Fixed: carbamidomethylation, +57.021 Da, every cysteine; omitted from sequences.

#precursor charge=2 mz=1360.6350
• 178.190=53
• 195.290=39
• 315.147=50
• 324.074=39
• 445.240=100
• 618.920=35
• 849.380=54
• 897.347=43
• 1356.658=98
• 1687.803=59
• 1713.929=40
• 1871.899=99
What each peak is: y13 at 1356.658, y16 at 1687.803, y18 at 1871.899, b2 at 315.147, b6 at 849.380
Leading candidate: WQELEYPSPAYPAFACGSGYVISK
Probability correct: 0.60
Observed mass: 2719.255 Da

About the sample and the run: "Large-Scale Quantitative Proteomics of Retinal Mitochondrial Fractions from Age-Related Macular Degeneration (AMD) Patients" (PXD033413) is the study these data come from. In terms of species, the sample is from Homo sapiens. Experimental condition: material: retinal pigment epithelium, organelle-enriched fraction; clinical group: early AMD (Minnesota Grading System stage 2). The digest was prepared with trypsin. Note that the instrument was Orbitrap Fusion Lumos.